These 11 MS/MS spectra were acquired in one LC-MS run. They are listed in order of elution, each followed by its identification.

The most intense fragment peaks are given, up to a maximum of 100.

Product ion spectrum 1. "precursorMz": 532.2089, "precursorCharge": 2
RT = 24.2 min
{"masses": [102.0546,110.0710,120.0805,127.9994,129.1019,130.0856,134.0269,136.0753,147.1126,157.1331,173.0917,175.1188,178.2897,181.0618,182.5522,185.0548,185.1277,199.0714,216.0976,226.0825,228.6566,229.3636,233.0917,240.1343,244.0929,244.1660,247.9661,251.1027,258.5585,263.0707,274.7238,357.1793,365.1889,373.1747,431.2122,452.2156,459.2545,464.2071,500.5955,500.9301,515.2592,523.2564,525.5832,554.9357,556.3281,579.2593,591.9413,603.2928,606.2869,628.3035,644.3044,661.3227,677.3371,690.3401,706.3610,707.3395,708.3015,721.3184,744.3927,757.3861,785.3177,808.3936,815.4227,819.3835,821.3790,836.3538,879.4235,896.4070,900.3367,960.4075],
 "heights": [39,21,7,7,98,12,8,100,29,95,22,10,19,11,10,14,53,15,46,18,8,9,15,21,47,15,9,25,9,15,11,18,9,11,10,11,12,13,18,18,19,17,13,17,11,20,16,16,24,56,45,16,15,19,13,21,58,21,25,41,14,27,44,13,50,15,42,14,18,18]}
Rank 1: YDDM(ox)ASAM(ox)K (confidence 0.90)
Ions assigned: y1+ (147.1126); y3+ (365.1889); y4+ (452.2156); y5+ (523.2564); y7+ (785.3177); y8+ (900.3367); y1-H2O+ (129.1019); y1-NH3+ (130.0856); y5-CH4SO+ (459.2545); y6-CH4SO+ (606.2869); y7-CH4SO+ (721.3184); a2+ (251.1027); imm Y (136.0753)

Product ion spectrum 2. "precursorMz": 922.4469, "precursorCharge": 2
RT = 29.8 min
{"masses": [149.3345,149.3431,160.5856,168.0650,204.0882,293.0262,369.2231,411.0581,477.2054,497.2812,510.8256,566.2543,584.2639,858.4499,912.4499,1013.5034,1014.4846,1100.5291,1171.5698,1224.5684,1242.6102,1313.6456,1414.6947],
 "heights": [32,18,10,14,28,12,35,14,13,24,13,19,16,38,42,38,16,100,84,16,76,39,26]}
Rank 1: EAAGTTAAASTGGATEQPPR (confidence 0.90)
Ions assigned: y3+ (369.2231); y4+ (497.2812); y9+ (912.4499); y10+ (1013.5034); y11+ (1100.5291); y12+ (1171.5698); y13+ (1242.6102); y14+ (1313.6456); y15+ (1414.6947); b7-H2O+ (584.2639)

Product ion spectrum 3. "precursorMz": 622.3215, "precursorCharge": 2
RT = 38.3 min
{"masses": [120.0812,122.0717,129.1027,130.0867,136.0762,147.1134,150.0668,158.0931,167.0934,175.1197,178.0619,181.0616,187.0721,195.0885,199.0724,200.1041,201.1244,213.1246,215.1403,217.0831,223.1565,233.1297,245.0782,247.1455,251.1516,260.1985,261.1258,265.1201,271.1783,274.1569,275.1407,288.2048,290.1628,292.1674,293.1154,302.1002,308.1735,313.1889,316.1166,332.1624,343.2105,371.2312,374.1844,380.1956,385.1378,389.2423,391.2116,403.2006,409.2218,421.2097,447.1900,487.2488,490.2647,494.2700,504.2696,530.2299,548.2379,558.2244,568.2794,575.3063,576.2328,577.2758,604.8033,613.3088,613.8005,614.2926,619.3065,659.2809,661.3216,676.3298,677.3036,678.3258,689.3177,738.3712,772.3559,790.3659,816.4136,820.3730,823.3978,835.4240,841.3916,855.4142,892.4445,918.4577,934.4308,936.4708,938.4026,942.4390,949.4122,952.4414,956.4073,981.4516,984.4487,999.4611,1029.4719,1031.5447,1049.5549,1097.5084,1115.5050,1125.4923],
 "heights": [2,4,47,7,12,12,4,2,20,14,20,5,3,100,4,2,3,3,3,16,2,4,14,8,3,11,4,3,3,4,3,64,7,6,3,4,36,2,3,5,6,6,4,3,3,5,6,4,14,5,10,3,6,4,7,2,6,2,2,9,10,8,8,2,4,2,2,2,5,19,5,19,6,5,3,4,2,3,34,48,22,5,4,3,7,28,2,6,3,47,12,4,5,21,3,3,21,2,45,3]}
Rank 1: GHLTPYADELK (confidence 0.99)
Ions assigned: y1+ (147.1134); y2+ (260.1985); y3+ (389.2423); y4+ (504.2696); y5+ (575.3063); y6+ (738.3712); y7+ (835.4240); y8+ (936.4708); y9+ (1049.5549); b2+ (195.0885); b3+ (308.1735); b4+ (409.2218); b9+ (984.4487); y1-H2O+ (129.1027); y1-NH3+ (130.0867); y3-H2O+ (371.2312); y8-H2O+ (918.4577); y9-H2O+ (1031.5447); b3-H2O+ (290.1628); b4-H2O+ (391.2116); a2+ (167.0934); ADE internal (316.1166); PYA internal (332.1624); PYAD internal (447.1900); PYADE internal (576.2328); PYADEL internal (689.3177); imm Y (136.0762)
Probable second peptide in the scan: KYEFGESDLR [z=2] - y1+ (175.1197); y2+ (288.2048); b2+ (292.1674); b3+ (421.2097); y4+ (490.2647); b4+ (568.2794); y5+ (619.3065); y6+ (676.3298); y7+ (823.3978); y8+ (952.4414); b8+ (956.4073); y9+ (1115.5050)

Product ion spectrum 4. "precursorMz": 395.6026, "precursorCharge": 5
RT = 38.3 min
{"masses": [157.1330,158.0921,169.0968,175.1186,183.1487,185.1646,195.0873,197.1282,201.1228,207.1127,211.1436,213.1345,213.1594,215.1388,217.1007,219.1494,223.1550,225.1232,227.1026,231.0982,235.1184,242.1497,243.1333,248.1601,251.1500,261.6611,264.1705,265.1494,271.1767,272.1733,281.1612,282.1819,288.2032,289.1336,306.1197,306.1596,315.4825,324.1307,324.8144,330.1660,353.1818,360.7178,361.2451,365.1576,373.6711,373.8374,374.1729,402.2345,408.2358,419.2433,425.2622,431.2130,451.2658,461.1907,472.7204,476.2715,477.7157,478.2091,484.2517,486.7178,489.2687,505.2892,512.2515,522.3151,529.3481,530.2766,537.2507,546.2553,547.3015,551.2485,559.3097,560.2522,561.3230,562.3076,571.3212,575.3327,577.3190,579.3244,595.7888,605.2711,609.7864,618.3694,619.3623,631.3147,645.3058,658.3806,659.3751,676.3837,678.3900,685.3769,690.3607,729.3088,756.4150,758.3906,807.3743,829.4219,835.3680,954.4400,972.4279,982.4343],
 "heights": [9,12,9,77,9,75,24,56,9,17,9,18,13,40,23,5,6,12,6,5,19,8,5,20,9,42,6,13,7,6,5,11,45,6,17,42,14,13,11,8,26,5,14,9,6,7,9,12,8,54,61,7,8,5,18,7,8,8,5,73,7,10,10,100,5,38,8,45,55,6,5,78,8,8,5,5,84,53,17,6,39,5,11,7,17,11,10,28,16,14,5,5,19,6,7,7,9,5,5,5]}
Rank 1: HGEHERPEFVAYPHLR (confidence 0.99)
Ions assigned: y1+ (175.1186); y2+ (288.2032); y3+ (425.2622); y3++ (213.1345); y4+ (522.3151); y4++ (261.6611); y5+ (685.3769); y6+ (756.4150); b2+ (195.0873); b3+ (324.1307); b4+ (461.1907); b4++ (231.0982); b6++ (373.6711); b8+ (972.4279); b8++ (486.7178); b8+++ (324.8144); b9++ (560.2522); b9+++ (373.8374); b10++ (609.7864); b11++ (645.3058); y1-NH3+ (158.0921); y2-NH3+ (271.1767); y3-NH3+ (408.2358); y4-NH3+ (505.2892); b3-H2O+ (306.1197); b6-NH3+ (729.3088); b6-NH3++ (365.1576); b8-H2O++ (477.7157); b8-NH3++ (478.2091); b9-H2O++ (551.2485); HL-CO internal (223.1550); PE internal (227.1026); PH internal (235.1184); HL internal (251.1500); PEF internal (374.1729)

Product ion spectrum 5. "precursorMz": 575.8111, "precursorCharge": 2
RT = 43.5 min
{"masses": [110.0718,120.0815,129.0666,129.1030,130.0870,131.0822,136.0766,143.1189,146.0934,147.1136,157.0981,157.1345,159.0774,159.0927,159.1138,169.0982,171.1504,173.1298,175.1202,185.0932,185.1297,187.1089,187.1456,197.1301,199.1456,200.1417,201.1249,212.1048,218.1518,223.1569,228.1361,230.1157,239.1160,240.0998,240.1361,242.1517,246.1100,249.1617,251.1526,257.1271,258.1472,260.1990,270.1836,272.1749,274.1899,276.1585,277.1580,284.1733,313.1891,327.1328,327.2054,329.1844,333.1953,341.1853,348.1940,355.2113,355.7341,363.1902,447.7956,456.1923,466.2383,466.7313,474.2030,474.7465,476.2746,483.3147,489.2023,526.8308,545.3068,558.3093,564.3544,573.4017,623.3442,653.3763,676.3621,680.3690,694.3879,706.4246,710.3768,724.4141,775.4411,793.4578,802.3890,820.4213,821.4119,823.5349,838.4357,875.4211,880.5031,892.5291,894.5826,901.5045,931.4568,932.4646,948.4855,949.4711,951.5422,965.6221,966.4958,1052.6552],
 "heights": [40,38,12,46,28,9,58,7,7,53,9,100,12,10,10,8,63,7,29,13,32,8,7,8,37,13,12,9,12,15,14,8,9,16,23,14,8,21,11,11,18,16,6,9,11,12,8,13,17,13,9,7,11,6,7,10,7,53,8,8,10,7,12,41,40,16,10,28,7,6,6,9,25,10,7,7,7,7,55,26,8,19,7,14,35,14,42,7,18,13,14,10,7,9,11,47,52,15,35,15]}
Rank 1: ALQQSFLSEK (confidence 0.99)
Ions assigned: y1+ (147.1136); y2+ (276.1585); y3+ (363.1902); y4+ (476.2746); y5+ (623.3442); y6+ (710.3768); y7+ (838.4357); y8+ (966.4958); b2+ (185.1297); b3+ (313.1891); y1-H2O+ (129.1030); y1-NH3+ (130.0870); y2-H2O+ (258.1472); y7-H2O+ (820.4213); y7-NH3+ (821.4119); y8-H2O+ (948.4855); y8-NH3+ (949.4711); y8-H2O++ (474.7465); a2+ (157.1345); SFL internal (348.1940); imm F (120.0815)
Probable second peptide in the scan: VSAALHTLVLK [z=2] - b2+ (187.1089); y2+ (260.1990); b4+ (329.1844); y5+ (573.4017); b8+ (793.4578); b9+ (892.5291); y8+ (894.5826); y9+ (965.6221); y10+ (1052.6552)

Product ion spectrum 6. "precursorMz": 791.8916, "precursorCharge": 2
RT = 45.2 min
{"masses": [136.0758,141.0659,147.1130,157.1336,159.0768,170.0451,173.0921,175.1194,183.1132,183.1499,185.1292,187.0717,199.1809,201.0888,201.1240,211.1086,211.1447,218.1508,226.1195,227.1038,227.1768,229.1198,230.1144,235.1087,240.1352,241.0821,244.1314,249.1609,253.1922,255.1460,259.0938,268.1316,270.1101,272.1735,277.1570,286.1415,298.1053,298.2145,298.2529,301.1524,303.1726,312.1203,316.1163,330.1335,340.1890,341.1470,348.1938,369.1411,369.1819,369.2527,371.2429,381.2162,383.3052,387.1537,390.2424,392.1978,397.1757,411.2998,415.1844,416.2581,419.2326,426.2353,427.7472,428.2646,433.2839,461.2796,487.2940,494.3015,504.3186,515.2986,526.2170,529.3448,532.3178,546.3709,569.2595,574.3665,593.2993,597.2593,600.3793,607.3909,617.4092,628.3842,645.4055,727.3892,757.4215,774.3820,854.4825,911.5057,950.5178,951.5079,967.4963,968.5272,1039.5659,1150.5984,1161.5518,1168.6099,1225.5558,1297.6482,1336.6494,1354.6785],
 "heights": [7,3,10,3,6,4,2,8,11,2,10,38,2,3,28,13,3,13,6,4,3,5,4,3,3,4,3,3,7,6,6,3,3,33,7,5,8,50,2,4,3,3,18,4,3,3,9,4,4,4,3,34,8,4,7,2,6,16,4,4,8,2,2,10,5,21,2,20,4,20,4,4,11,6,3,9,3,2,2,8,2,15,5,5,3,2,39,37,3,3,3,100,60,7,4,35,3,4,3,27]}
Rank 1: EVGEEAGGPELSGVPR (confidence 0.99)
Ions assigned: y1+ (175.1194); y2+ (272.1735); y3+ (371.2429); y4+ (428.2646); y5+ (515.2986); y6+ (628.3842); y7+ (757.4215); y8+ (854.4825); y8++ (427.7472); y9+ (911.5057); y10+ (968.5272); y11+ (1039.5659); y12+ (1168.6099); y13+ (1297.6482); y14+ (1354.6785); b2+ (229.1198); b3+ (286.1415); b4+ (415.1844); y2-NH3+ (255.1460); y8-NH3++ (419.2326); y10-H2O+ (950.5178); y10-NH3+ (951.5079); y12-H2O+ (1150.5984); y14-H2O+ (1336.6494); b2-H2O+ (211.1086); b3-H2O+ (268.1316); b4-H2O+ (397.1757); b5-H2O+ (526.2170); b6-H2O+ (597.2593); a2+ (201.1240); GE-CO internal (159.0768); EA-CO internal (173.0921); GE internal (187.0717); EA internal (201.0888); SGV-H2O internal (226.1195); PE internal (227.1038); EE-H2O internal (241.0821); SGV internal (244.1314); EE internal (259.0938); GEE-H2O internal (298.1053); EEA-H2O internal (312.1203); GEE internal (316.1163); EEA internal (330.1335); PEL internal (340.1890); GGPE internal (341.1470); GEEA internal (387.1537)

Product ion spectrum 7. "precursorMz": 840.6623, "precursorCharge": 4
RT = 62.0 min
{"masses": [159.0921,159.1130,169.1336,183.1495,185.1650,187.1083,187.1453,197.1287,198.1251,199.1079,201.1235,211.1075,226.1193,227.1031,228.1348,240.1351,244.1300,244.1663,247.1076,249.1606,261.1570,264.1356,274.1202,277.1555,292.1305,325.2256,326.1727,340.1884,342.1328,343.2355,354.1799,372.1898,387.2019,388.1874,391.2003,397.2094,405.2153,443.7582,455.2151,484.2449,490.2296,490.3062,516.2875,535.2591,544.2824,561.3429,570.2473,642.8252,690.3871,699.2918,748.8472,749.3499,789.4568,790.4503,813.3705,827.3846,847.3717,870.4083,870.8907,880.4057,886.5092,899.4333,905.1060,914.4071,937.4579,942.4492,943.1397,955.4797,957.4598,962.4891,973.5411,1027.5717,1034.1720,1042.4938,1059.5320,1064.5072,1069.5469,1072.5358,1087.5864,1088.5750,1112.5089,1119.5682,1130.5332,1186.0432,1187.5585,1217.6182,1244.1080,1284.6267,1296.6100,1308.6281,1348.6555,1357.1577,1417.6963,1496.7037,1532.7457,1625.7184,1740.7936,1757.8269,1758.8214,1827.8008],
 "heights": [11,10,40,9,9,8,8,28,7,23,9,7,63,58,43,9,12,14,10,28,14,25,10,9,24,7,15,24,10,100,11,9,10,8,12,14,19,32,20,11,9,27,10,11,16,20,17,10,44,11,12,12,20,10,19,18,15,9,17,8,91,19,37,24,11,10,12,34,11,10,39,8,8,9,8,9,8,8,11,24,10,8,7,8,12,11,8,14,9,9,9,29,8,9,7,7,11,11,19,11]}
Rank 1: GSVQYLPELDDEKKPEDAEENSPVEAFPVK (confidence 0.90)
Ions assigned: y3+ (343.2355); y4+ (490.3062); y5+ (561.3429); y6+ (690.3871); y7+ (789.4568); y8+ (886.5092); y8++ (443.7582); y9+ (973.5411); y10+ (1087.5864); y16+ (1757.8269); y28+++ (1072.5358); b3+ (244.1300); b4+ (372.1898); b5+ (535.2591); b26+++ (957.4598); y3-H2O+ (325.2256); y16-NH3+ (1740.7936); y16-H2O++ (870.4083); b3-H2O+ (226.1193); b4-H2O+ (354.1799); PVE internal (326.1727); LPE internal (340.1884); PED internal (342.1328); VQY internal (391.2003); PVEA internal (397.2094); QYL internal (405.2153); PELD internal (455.2151); PVEAF internal (544.2824); PELDD internal (570.2473); PELDDE internal (699.2918); y16+ isotope (1758.8214)

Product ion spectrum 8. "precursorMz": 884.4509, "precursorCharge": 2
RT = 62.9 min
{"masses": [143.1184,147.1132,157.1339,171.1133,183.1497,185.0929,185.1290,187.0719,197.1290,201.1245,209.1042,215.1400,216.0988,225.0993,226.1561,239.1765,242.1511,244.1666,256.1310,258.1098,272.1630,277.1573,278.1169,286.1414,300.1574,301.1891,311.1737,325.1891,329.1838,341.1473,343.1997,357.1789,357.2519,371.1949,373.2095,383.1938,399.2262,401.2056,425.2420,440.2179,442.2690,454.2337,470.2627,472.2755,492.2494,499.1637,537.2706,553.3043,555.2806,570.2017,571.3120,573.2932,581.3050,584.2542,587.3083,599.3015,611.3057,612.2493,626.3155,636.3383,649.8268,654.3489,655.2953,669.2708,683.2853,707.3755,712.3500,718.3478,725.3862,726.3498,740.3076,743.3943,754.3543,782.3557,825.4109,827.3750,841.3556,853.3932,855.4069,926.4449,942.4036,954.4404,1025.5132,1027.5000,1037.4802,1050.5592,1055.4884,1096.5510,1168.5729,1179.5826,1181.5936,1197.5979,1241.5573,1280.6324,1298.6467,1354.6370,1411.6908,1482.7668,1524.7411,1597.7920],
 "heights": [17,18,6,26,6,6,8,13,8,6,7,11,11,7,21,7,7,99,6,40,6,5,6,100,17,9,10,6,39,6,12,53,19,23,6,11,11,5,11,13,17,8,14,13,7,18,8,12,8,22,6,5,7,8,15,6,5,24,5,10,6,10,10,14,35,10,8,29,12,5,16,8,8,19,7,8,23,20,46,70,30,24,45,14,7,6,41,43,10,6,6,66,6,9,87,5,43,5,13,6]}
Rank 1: VADALTTAVAHMDDLPK (confidence 0.99)
Ions assigned: y1+ (147.1132); y2+ (244.1666); y3+ (357.2519); y4+ (472.2755); y5+ (587.3083); y6+ (718.3478); y7+ (855.4069); y8+ (926.4449); y9+ (1025.5132); y10+ (1096.5510); y11+ (1197.5979); y11++ (599.3015); y12+ (1298.6467); y12++ (649.8268); y14+ (1482.7668); y15+ (1597.7920); b2+ (171.1133); b3+ (286.1414); b4+ (357.1789); b5+ (470.2627); b6+ (571.3120); b8+ (743.3943); b11+ (1050.5592); b12+ (1181.5936); b15+ (1524.7411); y2-H2O+ (226.1561); y11-H2O+ (1179.5826); y12-H2O+ (1280.6324); b6-H2O+ (553.3043); b7-H2O+ (654.3489); b8-H2O+ (725.3862); a2+ (143.1184); a4+ (329.1838); a5+ (442.2690); AL-CO internal (157.1339); AL internal (185.1290); AD internal (187.0719); LT-H2O internal (197.1290); AH internal (209.1042); LT internal (215.1400); AVA internal (242.1511); ADA internal (258.1098); TAV internal (272.1630); DAL internal (300.1574); TAVA internal (343.1997); ADAL internal (371.1949); TTAV internal (373.2095); DALT internal (401.2056); HMDD internal (499.1637)

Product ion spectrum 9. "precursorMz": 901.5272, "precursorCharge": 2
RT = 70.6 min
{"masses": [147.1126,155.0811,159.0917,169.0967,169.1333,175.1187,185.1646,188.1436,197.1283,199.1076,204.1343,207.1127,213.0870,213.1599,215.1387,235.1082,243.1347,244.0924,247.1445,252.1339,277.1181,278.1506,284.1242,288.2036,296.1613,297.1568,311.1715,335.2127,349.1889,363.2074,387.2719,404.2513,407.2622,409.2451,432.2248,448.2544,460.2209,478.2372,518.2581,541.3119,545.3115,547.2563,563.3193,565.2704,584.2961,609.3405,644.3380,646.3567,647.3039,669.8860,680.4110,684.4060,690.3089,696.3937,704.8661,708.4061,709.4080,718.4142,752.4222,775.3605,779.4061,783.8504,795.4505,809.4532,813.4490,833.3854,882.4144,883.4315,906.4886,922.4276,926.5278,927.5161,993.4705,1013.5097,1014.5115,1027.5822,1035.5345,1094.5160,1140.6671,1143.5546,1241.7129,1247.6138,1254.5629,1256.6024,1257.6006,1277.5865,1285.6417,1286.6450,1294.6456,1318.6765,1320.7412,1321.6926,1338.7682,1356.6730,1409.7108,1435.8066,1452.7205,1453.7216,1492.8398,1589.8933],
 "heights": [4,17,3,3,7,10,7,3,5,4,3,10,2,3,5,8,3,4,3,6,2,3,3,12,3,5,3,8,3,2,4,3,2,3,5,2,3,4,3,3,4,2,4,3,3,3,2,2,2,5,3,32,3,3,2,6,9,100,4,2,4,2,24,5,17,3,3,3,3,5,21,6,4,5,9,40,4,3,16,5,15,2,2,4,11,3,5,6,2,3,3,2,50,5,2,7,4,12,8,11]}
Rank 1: VIPGPPTLTLEPAELVR (confidence 0.98)
Ions assigned: y1+ (175.1187); y3+ (387.2719); y6+ (684.4060); y7+ (813.4490); y8+ (926.5278); y9+ (1027.5822); y10+ (1140.6671); y11+ (1241.7129); y12+ (1338.7682); y12++ (669.8860); y13+ (1435.8066); y13++ (718.4142); y14+ (1492.8398); y15+ (1589.8933); y15++ (795.4505); b2+ (213.1599); y13-H2O++ (709.4080); a2+ (185.1646); PG internal (155.0811); PA internal (169.0967); TL-H2O internal (197.1283); PT internal (199.1076); TL internal (215.1387); LE internal (243.1347); PGP internal (252.1339); PPT-H2O internal (278.1506); PPT internal (296.1613); PGPP internal (349.1889); PPTL internal (409.2451); PGPPTL internal (563.3193)

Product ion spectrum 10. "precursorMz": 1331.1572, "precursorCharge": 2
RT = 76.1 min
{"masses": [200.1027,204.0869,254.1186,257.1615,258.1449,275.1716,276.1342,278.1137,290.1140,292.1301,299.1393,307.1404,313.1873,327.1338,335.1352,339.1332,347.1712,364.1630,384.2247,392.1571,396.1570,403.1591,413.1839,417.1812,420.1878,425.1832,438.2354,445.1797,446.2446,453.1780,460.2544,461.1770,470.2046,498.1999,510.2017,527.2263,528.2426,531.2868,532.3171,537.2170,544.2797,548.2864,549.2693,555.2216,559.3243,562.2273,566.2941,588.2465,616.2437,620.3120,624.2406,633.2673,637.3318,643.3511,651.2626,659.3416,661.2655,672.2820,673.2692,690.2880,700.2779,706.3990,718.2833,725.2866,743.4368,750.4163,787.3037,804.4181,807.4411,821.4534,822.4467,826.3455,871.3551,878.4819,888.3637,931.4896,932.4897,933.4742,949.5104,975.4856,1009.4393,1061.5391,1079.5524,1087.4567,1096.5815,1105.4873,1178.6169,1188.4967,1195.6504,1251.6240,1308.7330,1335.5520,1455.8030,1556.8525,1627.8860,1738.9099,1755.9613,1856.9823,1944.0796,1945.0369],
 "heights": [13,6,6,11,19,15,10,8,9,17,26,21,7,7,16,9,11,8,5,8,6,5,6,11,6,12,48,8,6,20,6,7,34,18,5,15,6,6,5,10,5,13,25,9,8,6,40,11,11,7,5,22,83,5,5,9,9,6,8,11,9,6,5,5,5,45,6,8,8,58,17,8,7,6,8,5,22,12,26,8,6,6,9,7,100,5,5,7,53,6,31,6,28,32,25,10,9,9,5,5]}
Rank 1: YYGGGYGSTQATFLVFQALAQYQK (confidence 0.99)
Ions assigned: y2+ (275.1716); y3+ (438.2354); y4+ (566.2941); y5+ (637.3318); y6+ (750.4163); y7+ (821.4534); y8+ (949.5104); y9+ (1096.5815); y10+ (1195.6504); y11+ (1308.7330); y12+ (1455.8030); y13+ (1556.8525); y14+ (1627.8860); y15+ (1755.9613); y15++ (878.4819); y16+ (1856.9823); b2+ (327.1338); b5+ (498.1999); b6+ (661.2655); b7+ (718.2833); y2-H2O+ (257.1615); y2-NH3+ (258.1449); y4-H2O+ (548.2864); y4-NH3+ (549.2693); y8-NH3+ (932.4897); y9-NH3+ (1079.5524); y10-NH3+ (1178.6169); y15-NH3+ (1738.9099); b7-H2O+ (700.2779); b8-H2O+ (787.3037); b11-H2O+ (1087.4567); b12-H2O+ (1188.4967); a2+ (299.1393); a5+ (470.2046); a6+ (633.2673); a7+ (690.2880); QA internal (200.1027); FQ internal (276.1342); YGG internal (278.1137); QY internal (292.1301); QAL internal (313.1873); YGGG internal (335.1352); FQA internal (347.1712); QALA internal (384.2247); QYQ internal (420.1878); FQAL internal (460.2544)

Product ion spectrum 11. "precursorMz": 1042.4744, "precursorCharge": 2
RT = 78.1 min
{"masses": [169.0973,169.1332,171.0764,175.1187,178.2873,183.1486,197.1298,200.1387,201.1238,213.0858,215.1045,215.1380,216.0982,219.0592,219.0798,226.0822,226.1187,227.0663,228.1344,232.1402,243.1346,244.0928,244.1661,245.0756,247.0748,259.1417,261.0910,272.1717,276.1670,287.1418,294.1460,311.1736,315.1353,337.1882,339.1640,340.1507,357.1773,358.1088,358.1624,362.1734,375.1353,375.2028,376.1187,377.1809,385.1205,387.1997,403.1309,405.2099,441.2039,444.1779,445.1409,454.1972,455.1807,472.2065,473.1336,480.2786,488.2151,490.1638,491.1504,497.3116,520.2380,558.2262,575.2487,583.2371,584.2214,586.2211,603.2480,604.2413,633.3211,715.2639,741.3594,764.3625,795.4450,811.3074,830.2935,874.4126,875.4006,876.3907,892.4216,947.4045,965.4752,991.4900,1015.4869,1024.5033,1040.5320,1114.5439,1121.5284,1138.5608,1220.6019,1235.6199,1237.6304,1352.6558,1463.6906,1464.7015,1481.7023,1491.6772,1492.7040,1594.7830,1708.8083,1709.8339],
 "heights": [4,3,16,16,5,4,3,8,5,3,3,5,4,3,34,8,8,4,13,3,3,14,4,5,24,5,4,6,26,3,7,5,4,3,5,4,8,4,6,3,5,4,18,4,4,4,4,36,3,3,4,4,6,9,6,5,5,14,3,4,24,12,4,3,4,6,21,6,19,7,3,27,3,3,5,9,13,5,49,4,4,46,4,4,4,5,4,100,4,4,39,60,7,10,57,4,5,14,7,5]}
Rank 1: DMENLEDVFVQMLDETR (confidence 0.99)
Ions assigned: y1+ (175.1187); y2+ (276.1670); y3+ (405.2099); y4+ (520.2380); y5+ (633.3211); y6+ (764.3625); y7+ (892.4216); y8+ (991.4900); y9+ (1138.5608); y10+ (1237.6304); y11+ (1352.6558); y12+ (1481.7023); y12++ (741.3594); y13+ (1594.7830); y14+ (1708.8083); b2+ (247.0748); b3+ (376.1187); b4+ (490.1638); b5+ (603.2480); y2-NH3+ (259.1417); y3-H2O+ (387.1997); y7-H2O+ (874.4126); y7-NH3+ (875.4006); y9-NH3+ (1121.5284); y10-NH3+ (1220.6019); y12-H2O+ (1463.6906); b3-H2O+ (358.1088); b4-NH3+ (473.1336); b5-NH3+ (586.2211); b6-NH3+ (715.2639); b7-NH3+ (830.2935); a2+ (219.0798); a5+ (575.2487); NL-CO internal (200.1387); DV internal (215.1045); LE-CO internal (215.1380); EN-CO internal (216.0982); EN-H2O internal (226.0822); ED-H2O internal (227.0663); NL internal (228.1344); LE internal (243.1346); EN internal (244.0928); ED internal (245.0756); ME internal (261.0910); LED-H2O internal (340.1507); ENL internal (357.1773); LED internal (358.1624); DVF internal (362.1734); MEN internal (375.1353); FVQ internal (375.2028); NLED internal (472.2065); MENL internal (488.2151); y12-H2O+ isotope (1464.7015)

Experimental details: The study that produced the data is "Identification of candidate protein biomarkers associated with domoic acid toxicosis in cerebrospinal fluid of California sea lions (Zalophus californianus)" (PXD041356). Material from Zalophus californianus was analysed. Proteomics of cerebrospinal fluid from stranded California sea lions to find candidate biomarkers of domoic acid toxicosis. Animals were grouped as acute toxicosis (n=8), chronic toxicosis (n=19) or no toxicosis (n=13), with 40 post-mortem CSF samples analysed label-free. The sample: material: cerebrospinal fluid; setting: stranded animals in rehabilitation, collected post-mortem. Digest: trypsin. Instrument used: Orbitrap Fusion Lumos.